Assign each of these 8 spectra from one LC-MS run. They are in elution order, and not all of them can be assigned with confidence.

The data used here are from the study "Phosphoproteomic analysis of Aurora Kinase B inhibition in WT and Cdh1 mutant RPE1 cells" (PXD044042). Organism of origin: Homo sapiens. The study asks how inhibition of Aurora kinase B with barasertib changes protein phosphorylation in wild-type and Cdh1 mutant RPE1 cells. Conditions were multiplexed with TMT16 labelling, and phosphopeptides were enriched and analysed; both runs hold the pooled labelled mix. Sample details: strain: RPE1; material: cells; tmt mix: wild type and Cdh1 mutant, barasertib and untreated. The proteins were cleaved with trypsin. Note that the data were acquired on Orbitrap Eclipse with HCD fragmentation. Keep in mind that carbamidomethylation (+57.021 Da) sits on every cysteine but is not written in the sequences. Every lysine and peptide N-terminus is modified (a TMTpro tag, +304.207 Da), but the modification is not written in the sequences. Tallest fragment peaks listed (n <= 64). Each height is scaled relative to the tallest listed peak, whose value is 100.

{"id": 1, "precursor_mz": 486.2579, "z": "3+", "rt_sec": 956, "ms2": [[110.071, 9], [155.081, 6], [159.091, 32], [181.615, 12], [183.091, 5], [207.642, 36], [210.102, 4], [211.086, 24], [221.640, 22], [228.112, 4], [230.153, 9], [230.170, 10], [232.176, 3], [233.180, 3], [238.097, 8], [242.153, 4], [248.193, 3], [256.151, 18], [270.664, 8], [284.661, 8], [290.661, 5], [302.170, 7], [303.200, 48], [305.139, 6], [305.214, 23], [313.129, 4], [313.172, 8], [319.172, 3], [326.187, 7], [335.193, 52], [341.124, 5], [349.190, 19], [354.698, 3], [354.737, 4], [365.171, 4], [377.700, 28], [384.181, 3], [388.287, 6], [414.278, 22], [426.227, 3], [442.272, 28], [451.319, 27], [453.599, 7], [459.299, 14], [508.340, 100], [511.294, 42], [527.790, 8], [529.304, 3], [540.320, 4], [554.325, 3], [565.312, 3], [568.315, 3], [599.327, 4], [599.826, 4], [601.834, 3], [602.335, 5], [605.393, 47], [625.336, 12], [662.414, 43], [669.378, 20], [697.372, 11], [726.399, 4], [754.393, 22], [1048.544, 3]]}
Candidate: HS(ph)WGPGK
Confidence: high, 99%
Calculated mass: 1455.7521 Da
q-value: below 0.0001
Protein: A-kinase anchor protein 13 (AKAP13, Q12802)
Fragment ions: 110.071 immonium H | 155.081 int GP | 159.091 immonium W | 221.640 b1++ | 256.151 b2-H3PO4++ | 303.200 y3++ | 305.139 b2++ | 305.214 whole tag | 349.190 b3-H3PO4++ | 377.700 b4-H3PO4++ | 414.278 a1+ | 426.227 b5-H3PO4++ | 442.272 b1+ | 451.319 y1+ | 453.599 parent-H3PO4+++ | 508.340 y2+ | 511.294 b2-H3PO4+ | 605.393 y3+ | 662.414 y4+ | 697.372 b3-H3PO4+ | 754.393 b4-H3PO4+

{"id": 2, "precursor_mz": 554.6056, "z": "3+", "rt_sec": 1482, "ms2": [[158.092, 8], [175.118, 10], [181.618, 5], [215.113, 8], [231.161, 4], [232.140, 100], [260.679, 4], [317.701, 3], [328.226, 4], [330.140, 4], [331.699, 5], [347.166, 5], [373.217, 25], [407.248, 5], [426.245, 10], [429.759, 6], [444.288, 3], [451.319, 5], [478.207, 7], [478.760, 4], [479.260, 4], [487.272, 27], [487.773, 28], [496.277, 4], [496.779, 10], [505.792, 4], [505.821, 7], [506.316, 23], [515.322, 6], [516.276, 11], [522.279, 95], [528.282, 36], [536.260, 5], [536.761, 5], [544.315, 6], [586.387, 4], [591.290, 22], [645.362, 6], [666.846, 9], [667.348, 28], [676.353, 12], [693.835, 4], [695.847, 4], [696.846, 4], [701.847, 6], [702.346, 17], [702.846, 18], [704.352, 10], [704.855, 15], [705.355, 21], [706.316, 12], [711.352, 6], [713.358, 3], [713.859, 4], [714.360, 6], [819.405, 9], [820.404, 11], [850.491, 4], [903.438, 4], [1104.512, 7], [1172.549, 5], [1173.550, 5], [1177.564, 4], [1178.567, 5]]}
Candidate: RSNT(ph)LDIMDGR
Confidence: high, 99%
Calculated mass: 1660.7929 Da
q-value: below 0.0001
Protein: Protein furry homolog-like (FRYL, O94915)
Fragment ions: 158.092 y1-NH3+ | 175.118 y1+ | 215.113 y2-NH3+ | 231.161 b1++ | 232.140 y2+ | 330.140 y3-NH3+ | 331.699 b3++ | 347.166 y3+ | 373.217 b4-H3PO4++ | 429.759 b5-H3PO4++ | 478.207 y4+ | 487.272 b6-H3PO4++ | 487.773 b6-H3PO4++ iso1 | 536.260 b6++ | 536.761 b6++ iso1 | 591.290 y5+ | 645.362 b3-NH3+ | 666.846 b9-H3PO4++ | 706.316 y6+ | 819.405 y7+

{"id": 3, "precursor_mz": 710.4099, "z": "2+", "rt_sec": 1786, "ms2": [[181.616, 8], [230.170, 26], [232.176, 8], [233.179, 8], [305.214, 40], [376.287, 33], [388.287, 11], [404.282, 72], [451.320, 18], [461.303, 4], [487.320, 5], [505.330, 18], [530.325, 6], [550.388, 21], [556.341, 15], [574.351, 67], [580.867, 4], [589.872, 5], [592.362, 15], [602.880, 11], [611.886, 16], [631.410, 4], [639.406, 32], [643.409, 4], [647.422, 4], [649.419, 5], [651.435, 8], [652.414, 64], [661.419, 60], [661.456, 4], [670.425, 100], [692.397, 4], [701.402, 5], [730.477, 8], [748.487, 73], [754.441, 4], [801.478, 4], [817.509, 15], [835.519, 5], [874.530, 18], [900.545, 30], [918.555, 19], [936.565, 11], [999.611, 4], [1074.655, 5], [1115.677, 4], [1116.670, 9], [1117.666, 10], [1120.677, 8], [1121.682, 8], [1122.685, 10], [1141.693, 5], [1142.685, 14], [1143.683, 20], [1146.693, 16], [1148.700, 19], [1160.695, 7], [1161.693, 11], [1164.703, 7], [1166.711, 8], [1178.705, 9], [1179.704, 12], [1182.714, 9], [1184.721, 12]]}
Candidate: VTS(ph)PTKV
Confidence: high, 98%
Calculated mass: 1418.8031 Da
Protein: Caldesmon (CALD1, Q05682)
Fragment ions: 305.214 whole tag | 376.287 a1+ | 404.282 b1+ | 487.320 b2-H2O+ | 505.330 b2+ | 550.388 y2+ | 574.351 b3-H3PO4+ | 602.880 b6-H3PO4++ | 631.410 int PTK | 651.435 y3+ | 661.419 parent-H3PO4++ | 701.402 parent-H2O++ | 730.477 y4-H2O+ | 748.487 y4+ | 817.509 y5-H3PO4+ | 918.555 y6-H3PO4+

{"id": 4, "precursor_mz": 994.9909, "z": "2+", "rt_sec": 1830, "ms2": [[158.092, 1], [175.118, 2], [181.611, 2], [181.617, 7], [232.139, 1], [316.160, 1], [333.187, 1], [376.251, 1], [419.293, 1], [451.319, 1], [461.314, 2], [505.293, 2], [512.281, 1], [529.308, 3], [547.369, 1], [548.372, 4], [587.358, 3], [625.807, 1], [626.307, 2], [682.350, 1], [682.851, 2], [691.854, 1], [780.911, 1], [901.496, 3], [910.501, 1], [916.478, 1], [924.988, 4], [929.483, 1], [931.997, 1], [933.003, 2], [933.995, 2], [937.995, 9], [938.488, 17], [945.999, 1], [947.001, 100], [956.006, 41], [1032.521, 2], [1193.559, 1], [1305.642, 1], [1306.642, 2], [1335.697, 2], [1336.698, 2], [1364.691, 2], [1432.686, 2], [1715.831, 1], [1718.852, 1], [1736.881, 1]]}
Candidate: RGS(ph)LCATCGLPVTGR
Confidence: medium, 75%
Close rivals: RGSLCAT(ph)CGLPVTGR [very low, 15%]
The fragments leave the site open.
Protein: Transforming growth factor beta-1-induced transcript 1 protein (TGFB1I1, O43294)
Fragment ions (first sequence): 158.092 y1-NH3+ | 175.118 y1+ | 232.139 y2+ | 316.160 y3-NH3+ | 333.187 y3+ | 461.314 b1+ | 512.281 y5-NH3+ | 529.308 y5+ | 587.358 b3-H3PO4+ | 945.999 parent-H3PO4++

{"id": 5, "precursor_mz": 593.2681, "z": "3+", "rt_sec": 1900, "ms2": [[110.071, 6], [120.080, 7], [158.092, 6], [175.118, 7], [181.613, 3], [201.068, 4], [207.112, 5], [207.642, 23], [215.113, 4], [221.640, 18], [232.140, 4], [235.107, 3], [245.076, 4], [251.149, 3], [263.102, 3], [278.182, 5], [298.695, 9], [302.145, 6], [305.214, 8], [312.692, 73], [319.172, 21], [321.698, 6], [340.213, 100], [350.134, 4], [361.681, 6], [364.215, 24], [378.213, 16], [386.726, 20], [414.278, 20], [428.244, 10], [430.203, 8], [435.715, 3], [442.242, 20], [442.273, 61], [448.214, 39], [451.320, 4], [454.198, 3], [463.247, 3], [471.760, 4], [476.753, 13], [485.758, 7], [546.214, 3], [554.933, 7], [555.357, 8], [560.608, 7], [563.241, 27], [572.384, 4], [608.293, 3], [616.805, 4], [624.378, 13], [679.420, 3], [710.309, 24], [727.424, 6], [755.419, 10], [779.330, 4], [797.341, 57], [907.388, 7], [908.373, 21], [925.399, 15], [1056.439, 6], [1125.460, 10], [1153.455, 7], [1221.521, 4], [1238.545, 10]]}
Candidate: HLS(ph)MQSFDESGR
Confidence: high, 99%
Calculated mass: 1776.7827 Da
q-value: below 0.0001
Protein: Ninein (NIN, Q8N4C6)
Fragment ions: 110.071 immonium H | 120.080 immonium F | 158.092 y1-NH3+ | 175.118 y1+ | 207.112 int SF-CO | 215.113 y2-NH3+ | 221.640 b1++ | 232.140 y2+ | 235.107 int SF | 245.076 int DE | 263.102 int FD | 278.182 b2++ | 302.145 y3-NH3+ | 305.214 whole tag | 312.692 b3-H3PO4++ | 319.172 y3+ | 350.134 int SFD | 361.681 b3++ | 378.213 b4-H3PO4++ | 414.278 a1+ | 430.203 y4-H2O+ | 442.242 b5-H3PO4++ | 442.273 b1+ | 448.214 y4+ | 454.198 y8-H2O++ | 485.758 b6-H3PO4++ | 546.214 y5-NH3+ | 555.357 b2+ | 560.608 parent-H3PO4+++ | 563.241 y5+ | 616.805 b8-H3PO4++ | 624.378 b3-H3PO4+ | 710.309 y6+ | 755.419 b4-H3PO4+ | 779.330 y7-H2O+ | 797.341 y7+ | 907.388 y8-H2O+ | 908.373 y8-NH3+ | 925.399 y8+ | 1056.439 y9+ | 1125.460 y10-H3PO4+ | 1238.545 y11-H3PO4+

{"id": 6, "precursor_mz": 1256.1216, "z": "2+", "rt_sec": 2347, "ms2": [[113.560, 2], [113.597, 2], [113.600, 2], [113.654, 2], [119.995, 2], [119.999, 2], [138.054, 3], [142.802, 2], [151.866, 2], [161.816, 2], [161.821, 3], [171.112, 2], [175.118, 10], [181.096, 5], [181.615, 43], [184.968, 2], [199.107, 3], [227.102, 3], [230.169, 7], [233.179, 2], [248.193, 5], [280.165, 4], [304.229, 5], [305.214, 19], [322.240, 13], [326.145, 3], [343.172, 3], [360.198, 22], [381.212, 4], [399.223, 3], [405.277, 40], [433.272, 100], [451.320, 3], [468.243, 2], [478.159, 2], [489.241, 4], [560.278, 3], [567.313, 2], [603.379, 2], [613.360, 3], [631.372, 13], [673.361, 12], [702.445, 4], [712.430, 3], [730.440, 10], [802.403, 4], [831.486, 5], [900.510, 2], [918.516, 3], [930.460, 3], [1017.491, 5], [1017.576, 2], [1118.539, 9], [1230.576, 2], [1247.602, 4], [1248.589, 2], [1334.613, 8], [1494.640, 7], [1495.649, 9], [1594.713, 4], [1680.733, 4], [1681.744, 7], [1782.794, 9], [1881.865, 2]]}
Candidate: QPTVTSVCSETSQELAEGQR
Confidence: high, 99%
Calculated mass: 2510.2243 Da
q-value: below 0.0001
Protein: PDZ and LIM domain protein 5 (PDLIM5, Q96HC4)
Fragment ions: 171.112 int PT-CO | 175.118 y1+ | 181.096 int PT-H2O | 199.107 int PT | 305.214 whole tag | 343.172 y3-NH3+ | 360.198 y3+ | 399.223 int PTVT | 405.277 a1+ | 433.272 b1+ | 478.159 int CSET | 489.241 y4+ | 560.278 y5+ | 603.379 a3+ | 613.360 b3-H2O+ | 631.372 b3+ | 673.361 y6+ | 702.445 a4+ | 712.430 b4-H2O+ | 730.440 b4+ | 802.403 y7+ | 831.486 b5+ | 900.510 b6-H2O+ | 918.516 b6+ | 930.460 y8+ | 1017.491 y9+ | 1118.539 y10+ | 1334.613 y12+ | 1494.640 y13+ | 1495.649 y13+ iso1 | 1680.733 y15+ | 1681.744 y15+ iso1

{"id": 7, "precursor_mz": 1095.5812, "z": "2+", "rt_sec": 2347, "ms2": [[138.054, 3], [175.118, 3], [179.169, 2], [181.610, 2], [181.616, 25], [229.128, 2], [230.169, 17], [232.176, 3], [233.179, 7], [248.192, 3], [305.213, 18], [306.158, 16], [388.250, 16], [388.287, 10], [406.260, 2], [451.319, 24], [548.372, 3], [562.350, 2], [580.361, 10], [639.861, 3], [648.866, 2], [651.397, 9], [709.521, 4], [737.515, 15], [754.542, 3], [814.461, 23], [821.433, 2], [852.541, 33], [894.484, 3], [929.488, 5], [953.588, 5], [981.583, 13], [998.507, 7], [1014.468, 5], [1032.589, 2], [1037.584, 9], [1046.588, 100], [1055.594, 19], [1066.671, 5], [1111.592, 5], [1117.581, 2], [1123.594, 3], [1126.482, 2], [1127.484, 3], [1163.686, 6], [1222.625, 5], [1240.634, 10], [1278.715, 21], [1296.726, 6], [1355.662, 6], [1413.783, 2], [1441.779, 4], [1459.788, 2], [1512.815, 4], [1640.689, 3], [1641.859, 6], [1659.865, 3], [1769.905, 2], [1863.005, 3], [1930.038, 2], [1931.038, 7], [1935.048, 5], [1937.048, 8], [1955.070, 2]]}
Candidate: KDELS(ph)DYAEK
Confidence: high, 99%
Calculated mass: 2189.1439 Da
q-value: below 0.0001
Protein: Transcriptional regulator ATRX (ATRX, P46100)
Fragment ions: 305.213 whole tag | 451.319 y1+ | 562.350 y2-H2O+ | 580.361 y2+ | 639.861 b6-H3PO4++ | 651.397 y3+ | 709.521 a1+ | 737.515 b1+ | 814.461 y4+ | 821.433 b9-H3PO4++ | 852.541 b2+ | 929.488 y5+ | 953.588 a3+ | 981.583 b3+ | 998.507 y6-H3PO4+ | 1046.588 parent-H3PO4++ | 1111.592 y7-H3PO4+ | 1163.686 b5-H3PO4+ | 1240.634 y8-H3PO4+ | 1278.715 b6-H3PO4+ | 1355.662 y9-H3PO4+ | 1441.779 b7-H3PO4+ | 1512.815 b8-H3PO4+ | 1641.859 b9-H3PO4+

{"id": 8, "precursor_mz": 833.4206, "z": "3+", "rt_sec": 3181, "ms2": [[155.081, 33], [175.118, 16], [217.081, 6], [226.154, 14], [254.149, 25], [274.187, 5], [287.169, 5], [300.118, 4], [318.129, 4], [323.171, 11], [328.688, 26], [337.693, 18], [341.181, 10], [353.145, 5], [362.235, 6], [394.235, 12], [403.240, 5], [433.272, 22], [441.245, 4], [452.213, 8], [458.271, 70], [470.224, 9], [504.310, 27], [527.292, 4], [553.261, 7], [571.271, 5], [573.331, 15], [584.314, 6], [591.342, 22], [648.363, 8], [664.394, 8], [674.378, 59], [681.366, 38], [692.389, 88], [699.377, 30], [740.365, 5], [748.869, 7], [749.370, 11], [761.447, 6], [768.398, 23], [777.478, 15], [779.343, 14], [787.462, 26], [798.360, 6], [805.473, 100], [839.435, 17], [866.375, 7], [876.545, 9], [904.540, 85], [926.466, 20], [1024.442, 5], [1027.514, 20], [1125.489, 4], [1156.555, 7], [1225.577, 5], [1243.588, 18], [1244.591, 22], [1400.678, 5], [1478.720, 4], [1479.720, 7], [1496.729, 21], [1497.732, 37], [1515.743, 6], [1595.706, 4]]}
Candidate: GAASTLVPGVSETSASPGS(ph)PSVR
Confidence: high, 99%
Calculated mass: 2497.2386 Da
Protein: Helicase SRCAP (SRCAP, Q6ZRS2)
Fragment ions: 155.081 int PG | 175.118 y1+ | 217.081 int SE | 254.149 int VPG | 274.187 y2+ | 300.118 int SET-H2O | 318.129 int SET | 341.181 int PGVS | 362.235 b1+ | 433.272 b2+ | 441.245 y4-NH3+ | 458.271 y4+ | 470.224 int PGVSE | 504.310 b3+ | 527.292 y5-H3PO4+ | 571.271 int PGVSET | 573.331 b4-H2O+ | 584.314 y6-H3PO4+ | 591.342 b4+ | 664.394 a5+ | 674.378 b5-H2O+ | 681.366 y7-H3PO4+ | 692.389 b5+ | 748.869 y16-H3PO4++ | 749.370 y16-H3PO4++ iso1 | 768.398 y8-H3PO4+ | 777.478 a6+ | 779.343 y7+ | 787.462 b6-H2O+ | 805.473 b6+ | 839.435 y9-H3PO4+ | 866.375 y8+ | 876.545 a7+ | 904.540 b7+ | 926.466 y10-H3PO4+ | 1024.442 y10+ | 1027.514 y11-H3PO4+ | 1125.489 y11+ | 1156.555 y12-H3PO4+ | 1243.588 y13-H3PO4+ | 1244.591 y13-H3PO4+ iso1 | 1496.729 y16-H3PO4+ | 1497.732 y16-H3PO4+ iso1